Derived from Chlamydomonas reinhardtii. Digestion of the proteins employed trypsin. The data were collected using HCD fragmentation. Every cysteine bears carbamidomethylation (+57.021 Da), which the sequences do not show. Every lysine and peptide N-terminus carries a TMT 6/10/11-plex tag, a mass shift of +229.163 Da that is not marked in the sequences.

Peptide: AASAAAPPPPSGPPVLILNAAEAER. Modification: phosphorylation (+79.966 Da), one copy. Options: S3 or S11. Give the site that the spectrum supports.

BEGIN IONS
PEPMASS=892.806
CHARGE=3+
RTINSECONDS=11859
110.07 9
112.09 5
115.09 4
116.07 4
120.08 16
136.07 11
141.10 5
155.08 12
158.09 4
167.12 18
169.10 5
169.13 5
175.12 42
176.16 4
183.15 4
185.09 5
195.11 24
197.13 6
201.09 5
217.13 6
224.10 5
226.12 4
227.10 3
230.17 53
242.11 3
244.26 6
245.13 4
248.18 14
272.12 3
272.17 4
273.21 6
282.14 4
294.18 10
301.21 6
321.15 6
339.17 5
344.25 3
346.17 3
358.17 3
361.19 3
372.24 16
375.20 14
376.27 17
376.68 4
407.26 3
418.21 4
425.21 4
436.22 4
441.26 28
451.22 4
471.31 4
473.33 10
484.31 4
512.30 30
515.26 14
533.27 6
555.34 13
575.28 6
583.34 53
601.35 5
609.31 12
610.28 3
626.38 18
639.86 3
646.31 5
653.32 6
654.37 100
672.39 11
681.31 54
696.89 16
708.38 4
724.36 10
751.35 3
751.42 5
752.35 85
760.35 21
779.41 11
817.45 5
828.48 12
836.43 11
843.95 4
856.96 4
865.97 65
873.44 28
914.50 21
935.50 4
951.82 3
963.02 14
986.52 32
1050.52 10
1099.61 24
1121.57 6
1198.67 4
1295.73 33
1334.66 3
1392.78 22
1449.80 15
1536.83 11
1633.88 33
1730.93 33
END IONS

The ions b5 at 681.31, b6 at 752.35 and y17^2 at 865.97 fit S3 and not S11. The site is S3: AAS(ph)AAAPPPPSGPPVLILNAAEAER.

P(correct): 0.99
Annotated peaks: 175.12 y1, 375.20 y3, 575.28 y5, 646.31 y6, 760.35 y7, 873.44 y8, 986.52 y9, 1099.61 y10, 1198.67 y11, 1295.73 y12, 1392.78 y13, 696.89 y13^2, 1449.80 y14, 1536.83 y15, 1633.88 y16, 817.45 y16^2, 1730.93 y17, 865.97 y17^2, 914.50 y18^2, 963.02 y19^2, 301.21 b1, 372.24 b2, 610.28 b4, 681.31 b5, 752.35 b6, 158.09 y1-17, 358.17 y3-17, 856.96 y17-18^2, 441.26 b3-98, 512.30 b4-98, 583.34 b5-98, 654.37 b6-98, 751.42 b7-98, 273.21 a1, 344.25 a2, 653.32 a5, 724.36 a6, 141.10 AP-28 internal, 155.08 GP internal, 167.12 PP-28 internal, 169.10 AP internal, 169.13 PV-28 internal, 185.09 PS internal, 195.11 PP internal, 197.13 PV internal, 201.09 AE internal, 224.10 PSG-18 internal, 242.11 PSG internal, 272.12 AAE internal, 282.14 PPS internal, 294.18 PPV internal, 339.17 PPSG internal, 407.26 PPVL internal, 436.22 PPPSG internal, 533.27 PPPPSG internal, 112.09 Imm-R-17, 230.17 cleaved tag